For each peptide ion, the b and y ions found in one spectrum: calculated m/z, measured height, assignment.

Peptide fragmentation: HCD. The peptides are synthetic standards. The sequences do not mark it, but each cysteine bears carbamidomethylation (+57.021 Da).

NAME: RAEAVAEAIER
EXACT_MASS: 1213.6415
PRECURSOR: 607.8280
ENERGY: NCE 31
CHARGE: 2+
        m/z (Th)    abundance (%)       assignment
        175.1190              100               y1
        228.1455                6               b2
        304.1616                6               y2
        357.1881               24               b3
        364.1903                9             b7^2
        399.7089               15             b8^2
        428.2252                3               b4
        456.2509                3             b9^2
        488.2827               53               y4
        527.2936                9               b5
        598.3307               21               b6
        617.3253                9               y5
        688.3624               12               y6
        727.3734               44               b7
        787.4308                9               y7
        798.4105               29               b8
        858.4680               21               y8
        911.4945               24               b9
        987.5106                9               y9
       1040.5371               47              b10
       1058.5476               26              y10
//

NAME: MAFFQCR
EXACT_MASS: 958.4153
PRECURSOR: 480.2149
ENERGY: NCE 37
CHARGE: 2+
        m/z (Th)    abundance (%)       assignment
        175.1190               26               y1
        203.0849               42               b2
        335.1496               18               y2
        350.1533                9               b3
        463.2082               55               y3
        610.2766               99               y4
        757.3450              100               y5
        828.3821               72               y6
//

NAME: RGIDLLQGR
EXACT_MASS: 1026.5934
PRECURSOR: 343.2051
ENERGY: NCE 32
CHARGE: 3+
        m/z (Th)    abundance (%)       assignment
        175.1190               24               y1
        232.1404               13               y2
        327.2139                8               b3
        360.1990               43               y3
        442.2408              100               b4
        473.2831               13               y4
        555.3250               20               b5
        586.3671                3               y5
//

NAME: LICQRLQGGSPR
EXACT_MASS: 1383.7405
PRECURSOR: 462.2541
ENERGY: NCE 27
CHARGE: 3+
        m/z (Th)    abundance (%)       assignment
        227.1754                4               b2
        387.2061                2               b3
        435.7488                2             y8^2
        473.2467                3               y5
        499.7781                9             y9^2
        579.7935              100            y10^2
        601.3052                1               y6
        636.3355               17            y11^2
//